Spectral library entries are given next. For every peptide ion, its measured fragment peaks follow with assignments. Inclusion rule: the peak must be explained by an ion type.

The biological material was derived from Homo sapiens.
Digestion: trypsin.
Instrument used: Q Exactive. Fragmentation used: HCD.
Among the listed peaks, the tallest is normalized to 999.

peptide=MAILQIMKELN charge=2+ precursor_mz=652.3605
101.071  52 (immonium Q) | 104.053  219 (immonium M) | 133.061  214 (y1) | 175.090  327 (a2) | 199.180  136 (internal IL-CO) | 203.085  999 (b2) | 227.175  92 (internal IL) | 229.118  65 (y2-NH3) |
242.150  175 (internal LQ) | 246.145  48 (y2) | 260.142  76 (internal MK) | 298.213  42 (internal AIL) | 316.169  840 (b3) | 355.233  155 (internal ILQ) | 389.184  40 (internal MKE) | 401.257  94 (a4) |
429.253  144 (b4) | 486.258  164 (y4-NH3) | 502.269  105 (internal IMKE) | 503.281  194 (y4) | 529.792  79 (b9²⁺) | 557.312  142 (b5) | 617.296  187 (y5-NH3) | 634.322  241 (y5) |
670.394  141 (b6) | 730.379  152 (y6-NH3) | 747.406  244 (y6) | 801.435  83 (b7) | 858.438  319 (y7-NH3) | 875.464  182 (y7) | 971.522  246 (y8-NH3) | 988.553  213 (y8) |
1058.574  420 (b9) | 1084.610  75 (y9-NH3) | 1101.633  48 (y9) | 1171.665  58 (b10)
Match confidence: confident

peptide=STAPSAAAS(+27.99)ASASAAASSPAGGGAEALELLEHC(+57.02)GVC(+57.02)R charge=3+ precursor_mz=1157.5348
238.118  179 (internal APS-H2O) | 242.113  406 (b3-H2O) | 256.129  184 (internal APS) | 327.165  284 (internal APSA) | 380.193  113 (internal LEH) | 398.203  282 (internal PSAAA) | 491.239  135 (y4) | 497.235  258 (b6-H2O) |
515.245  164 (b6) | 568.272  243 (b7-H2O) | 586.282  178 (b7) | 639.307  205 (b8-H2O) | 651.268  206 (y5) | 657.318  131 (b8) | 788.326  287 (y6) | 914.423  137 (y17²⁺) |
917.367  300 (y7) | 983.440  119 (b12-H2O) | 998.471  928 (y19²⁺) | 1030.454  198 (y8) | 1041.988  527 (y20²⁺) | 1071.156  745 (y34³⁺) | 1085.504  829 (y21²⁺) | 1094.838  133 (y35³⁺) |
1095.169  295 (y35³⁺ isotope) | 1121.022  859 (y22²⁺) | 1141.511  113 (b14-H2O) | 1143.534  182 (y9) | 1192.061  640 (y24²⁺) | 1235.582  999 (y25²⁺) | 1271.101  557 (y26²⁺) | 1314.605  769 (y27²⁺) |
1350.131  420 (y28²⁺) | 1385.652  147 (y11) | 1398.645  112 (y29-H2O²⁺) | 1407.636  516 (y29²⁺) | 1443.155  647 (y30²⁺) | 1456.698  144 (y12) | 1478.675  555 (y31²⁺) | 1514.211  138 (y32²⁺) |
1557.711  170 (y33²⁺) | 1606.239  337 (y34²⁺) | 1995.942  246 (y19)
Match confidence: fairly confident
Also possible: STAPSAAASAS(+27.99)ASAAASSPAGGGAEALELLEHC(+57.02)GVC(+57.02)R [doubtful]

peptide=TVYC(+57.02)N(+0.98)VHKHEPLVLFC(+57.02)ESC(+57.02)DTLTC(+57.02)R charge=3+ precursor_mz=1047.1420
310.212  97 (internal PLV) | 335.149  123 (y2) | 364.187  92 (b3) | 436.196  247 (y3) | 549.280  116 (y4) | 635.288  243 (b10²⁺) | 650.327  328 (y5) | 740.354  274 (b12²⁺) |
765.354  169 (y6) | 789.890  814 (b13²⁺) | 846.431  890 (b14²⁺) | 875.370  104 (b7) | 919.967  579 (b15²⁺) | 925.385  265 (y7) | 935.927  283 (y15²⁺) | 999.982  257 (b16²⁺) |
1003.471  152 (b8) | 1012.418  607 (y8) | 1041.141  280 (precursor-H2O³⁺) | 1064.503  351 (b17²⁺) | 1068.980  111 (y17²⁺) | 1108.016  117 (b18²⁺) | 1122.516  100 (b9-H2O) | 1133.022  96 (y18²⁺) |
1141.459  503 (y9) | 1188.033  69 (b19²⁺) | 1201.559  173 (y19²⁺) | 1245.548  171 (b20²⁺) | 1251.098  117 (y20²⁺) | 1269.568  352 (b10) | 1301.492  934 (y10) | 1308.606  185 (y21²⁺) |
1352.608  77 (b22²⁺) | 1388.618  132 (y22²⁺) | 1448.560  999 (y11) | 1470.152  290 (y23²⁺) | 1561.644  784 (y12) | 1578.776  112 (b13) | 1660.713  215 (y13) | 1691.844  108 (b14) |
1870.843  219 (y15)
Match confidence: fairly confident